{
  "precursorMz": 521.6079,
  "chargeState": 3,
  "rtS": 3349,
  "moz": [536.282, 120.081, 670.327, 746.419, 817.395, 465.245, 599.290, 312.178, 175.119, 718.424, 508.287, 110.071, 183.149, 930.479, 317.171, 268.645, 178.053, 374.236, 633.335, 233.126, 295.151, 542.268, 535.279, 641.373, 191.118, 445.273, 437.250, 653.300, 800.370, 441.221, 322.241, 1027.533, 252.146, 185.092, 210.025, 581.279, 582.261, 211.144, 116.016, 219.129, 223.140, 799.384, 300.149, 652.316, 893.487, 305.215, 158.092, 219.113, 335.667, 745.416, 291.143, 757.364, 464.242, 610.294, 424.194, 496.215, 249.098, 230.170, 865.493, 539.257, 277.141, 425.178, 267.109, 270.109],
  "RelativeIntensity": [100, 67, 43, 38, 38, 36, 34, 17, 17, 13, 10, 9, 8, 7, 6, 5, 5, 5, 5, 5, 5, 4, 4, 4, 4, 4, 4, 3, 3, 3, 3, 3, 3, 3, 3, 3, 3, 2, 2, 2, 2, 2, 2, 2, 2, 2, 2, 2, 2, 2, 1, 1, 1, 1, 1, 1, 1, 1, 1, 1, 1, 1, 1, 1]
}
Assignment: (+304.21)-C(+57.02)APLFAGTEHR (99%)
Modified residues: a TMTpro tag on the N-terminus and carbamidomethylation on C1
Theoretical neutral mass: 1561.7996 Da
Precursor error: +1.5 ppm
Share of listed intensity explained: 88%
Bond coverage: 10 of 10
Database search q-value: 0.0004
Species: Mus musculus
Observed mass: 1561.802 Da
Stretches of unproven order: none
Fragment matches: imm(H) = 110.071, imm(F) = 120.081, y1-NH3 = 158.092, y1 = 175.119, int(PL-CO) = 183.149, int(FA-CO) = 191.118, int(PL) = 211.144, int(FA) = 219.113, int(EH-H2O) = 249.098, int(EH) = 267.109, y5-H2O²⁺ = 291.143, y2-NH3 = 295.151, y5²⁺ = 300.149, whole tag = 305.215, y2 = 312.178, y6²⁺ = 335.667, y3-NH3 = 424.194, int(GTEH) = 425.178, a1 = 437.250, y3 = 441.221, b1 = 465.245, a2 = 508.287, b2 = 536.282, y4 = 542.268, y5-H2O = 581.279, y5-NH3 = 582.261, y5 = 599.290, b3 = 633.335, y6-H2O = 652.316, y6-NH3 = 653.300, y6 = 670.327, a4 = 718.424, b4 = 746.419, y7-H2O = 799.384, y7-NH3 = 800.370, y7 = 817.395, a5 = 865.493, b5 = 893.487, y8 = 930.479, y9 = 1027.533

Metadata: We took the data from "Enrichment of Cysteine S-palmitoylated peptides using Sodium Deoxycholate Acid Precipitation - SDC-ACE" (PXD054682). Species in the dataset: Acyrthosiphon pisum and Mus musculus. The digest was prepared with trypsin. The technique used to fragment the peptides was HCD.